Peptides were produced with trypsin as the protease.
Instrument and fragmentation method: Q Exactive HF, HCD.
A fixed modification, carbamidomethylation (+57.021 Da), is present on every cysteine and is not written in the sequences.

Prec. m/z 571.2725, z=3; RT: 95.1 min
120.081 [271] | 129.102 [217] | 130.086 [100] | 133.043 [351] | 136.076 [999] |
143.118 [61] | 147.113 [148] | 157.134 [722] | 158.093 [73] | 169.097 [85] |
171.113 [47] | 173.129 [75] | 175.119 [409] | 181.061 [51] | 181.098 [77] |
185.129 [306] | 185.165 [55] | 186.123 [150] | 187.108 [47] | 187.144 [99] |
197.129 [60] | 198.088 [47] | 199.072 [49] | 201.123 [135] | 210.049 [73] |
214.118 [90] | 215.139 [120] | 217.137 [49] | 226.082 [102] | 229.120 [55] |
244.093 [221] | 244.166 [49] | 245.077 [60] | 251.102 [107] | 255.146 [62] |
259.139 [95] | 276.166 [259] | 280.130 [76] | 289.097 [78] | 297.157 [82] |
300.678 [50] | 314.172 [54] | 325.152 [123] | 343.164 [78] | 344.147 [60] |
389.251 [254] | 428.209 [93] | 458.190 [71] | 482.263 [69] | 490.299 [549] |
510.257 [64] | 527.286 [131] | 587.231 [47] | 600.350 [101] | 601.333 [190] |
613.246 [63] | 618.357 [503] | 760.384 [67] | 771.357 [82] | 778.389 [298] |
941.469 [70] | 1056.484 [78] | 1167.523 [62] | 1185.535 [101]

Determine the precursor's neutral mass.
The expression (m/z − 1.00728) × 3 evaluates to 1710.796 Da.

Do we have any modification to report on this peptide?
Negative.

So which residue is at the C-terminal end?
Arginine, R.

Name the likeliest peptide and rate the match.
AIENVEDYCQTLTR - almost certain, 99%

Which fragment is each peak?
133.043 → immonium C(cam)
136.076 → immonium Y
157.134 → a2
158.093 → y1-NH3
175.119 → y1
185.129 → b2
186.123 → y3-H2O(2+)
187.144 → int TL-CO
197.129 → int TL-H2O
201.123 → int VE-CO
214.118 → int NV
215.139 → int TL
226.082 → int EN-H2O
229.120 → int VE
244.093 → int EN
245.077 → int ED
259.139 → y2-NH3
276.166 → y2
289.097 → int CQ
300.678 → y5-H2O(2+)
314.172 → b3
325.152 → int ENV-H2O
343.164 → int ENV
344.147 → int VED
389.251 → y3
428.209 → b4
458.190 → int NVED
490.299 → y4
510.257 → b5-NH3
527.286 → b5
600.350 → y5-H2O
601.333 → y5-NH3
618.357 → y5
760.384 → y6-H2O
771.357 → b7
778.389 → y6
1056.484 → y8
1167.523 → y9-H2O
1185.535 → y9

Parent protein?
Disks large homolog 1 (dlg-1, G5ECY0, Caenorhabditis elegans), residues 12 to 25.

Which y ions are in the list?
y1, y2, y3, y4, y5, y6, y8 and y9.

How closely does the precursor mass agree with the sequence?
With a calculated m/z of 571.2700, the error comes to +4.3 ppm.